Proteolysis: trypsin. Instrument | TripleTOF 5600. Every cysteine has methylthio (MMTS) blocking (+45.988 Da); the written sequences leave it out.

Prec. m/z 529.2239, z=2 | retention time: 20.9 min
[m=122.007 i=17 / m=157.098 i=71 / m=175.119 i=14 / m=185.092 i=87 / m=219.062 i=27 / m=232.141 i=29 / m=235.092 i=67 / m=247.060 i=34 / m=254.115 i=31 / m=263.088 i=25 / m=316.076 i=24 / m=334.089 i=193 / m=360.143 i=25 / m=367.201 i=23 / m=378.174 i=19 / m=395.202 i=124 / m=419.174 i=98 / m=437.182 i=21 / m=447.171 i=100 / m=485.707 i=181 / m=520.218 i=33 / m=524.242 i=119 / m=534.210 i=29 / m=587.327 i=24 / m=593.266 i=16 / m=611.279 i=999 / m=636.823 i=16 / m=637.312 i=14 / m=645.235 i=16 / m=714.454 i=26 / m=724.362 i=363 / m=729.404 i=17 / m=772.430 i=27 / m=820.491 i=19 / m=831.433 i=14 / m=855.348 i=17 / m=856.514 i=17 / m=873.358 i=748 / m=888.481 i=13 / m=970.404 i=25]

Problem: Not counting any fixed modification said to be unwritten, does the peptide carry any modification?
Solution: No reportable modification.

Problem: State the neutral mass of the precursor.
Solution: Taking the proton mass 1.00728 off the m/z and then multiplying by 2 gives 1056.433 Da.

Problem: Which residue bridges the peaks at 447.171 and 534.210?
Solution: Gap: 87.039 | Match: serine (S) | Residue mass: 87.032

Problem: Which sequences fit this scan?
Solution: SPCISEYGR
Confidence in the match: 99%

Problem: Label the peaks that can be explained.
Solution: 157.098 -> a2, 175.119 -> y1, 185.092 -> b2, 219.062 -> internal PC-CO, 232.141 -> y2, 235.092 -> internal CI-CO, 247.060 -> internal PC, 254.115 -> y4-NH3^2+, 263.088 -> internal CI, 316.076 -> b3-H2O, 334.089 -> b3, 360.143 -> internal PCI, 378.174 -> y3-NH3, 395.202 -> y3, 419.174 -> a4, 437.182 -> y7^2+, 447.171 -> b4, 485.707 -> y8^2+, 520.218 -> precursor-H2O^2+, 524.242 -> y4, 534.210 -> b5, 593.266 -> y5-H2O, 611.279 -> y5, 645.235 -> b6-H2O, 724.362 -> y6, 855.348 -> y7-H2O, 873.358 -> y7, 970.404 -> y8

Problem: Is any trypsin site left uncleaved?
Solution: No site was missed.